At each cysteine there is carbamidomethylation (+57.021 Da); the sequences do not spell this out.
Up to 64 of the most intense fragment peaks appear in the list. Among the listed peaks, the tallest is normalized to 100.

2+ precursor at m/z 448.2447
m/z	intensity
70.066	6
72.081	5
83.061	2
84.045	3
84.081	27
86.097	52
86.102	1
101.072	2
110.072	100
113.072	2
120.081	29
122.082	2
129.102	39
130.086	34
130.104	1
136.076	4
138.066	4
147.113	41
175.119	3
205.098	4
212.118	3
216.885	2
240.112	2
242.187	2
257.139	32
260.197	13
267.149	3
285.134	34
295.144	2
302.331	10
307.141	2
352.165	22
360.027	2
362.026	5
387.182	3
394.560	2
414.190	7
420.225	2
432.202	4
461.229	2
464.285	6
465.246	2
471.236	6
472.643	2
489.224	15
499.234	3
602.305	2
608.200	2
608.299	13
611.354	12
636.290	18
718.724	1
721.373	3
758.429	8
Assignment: HFFGFIK
Match probability: 50%
Other possibilities: HFFGFLK - 50%
Observed mass: 894.475 Da
Identified fragments (first sequence): 147.113 y1, 260.197 y2, 464.285 y4, 611.354 y5, 758.429 y6, 285.134 b2, 432.202 b3, 489.224 b4, 636.290 b5, 129.102 y1-H2O, 130.086 y1-NH3, 242.187 y2-H2O, 414.190 b3-H2O, 257.139 a2, 461.229 a4, 608.299 a5, 205.098 int(FG), 267.149 int(FF-CO), 295.144 int(FF), 352.165 int(FFG), 499.234 int(FFGF), 84.081 immonium K-NH3, 86.097 immonium L/I, 110.072 immonium H, 120.081 immonium F, 130.104 y1-H2O isotope

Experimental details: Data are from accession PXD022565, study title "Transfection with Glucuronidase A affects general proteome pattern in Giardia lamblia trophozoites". The sample was prepared from Giardia duodenalis assemblage B. The study tests how stable transfection with a plasmid expressing a foreign gene (E. coli glucuronidase A, GusA, with a puromycin resistance marker) changes the whole proteome of Giardia lamblia WBC6 trophozoites. Untransfected and GusA-transfected trophozoites were compared by label-free shotgun proteomics with three biological replicates each and three repeat injections. Trophozoite pellets lysed in 8 M urea, reduced, alkylated, acetone precipitated, trypsin digested; 500 ng injected in triplicate on EASY-nLC 1000 C18 60 min gradient, Q Exactive HF, top-15 data-dependent acquisition. Recorded for this sample: strain: WBC6; material: trophozoites; genotype: wild type (untransfected); medium: modified TYI-S-33. The peptides result from digestion with trypsin. The spectra come from Q Exactive HF, and fragmentation was by HCD.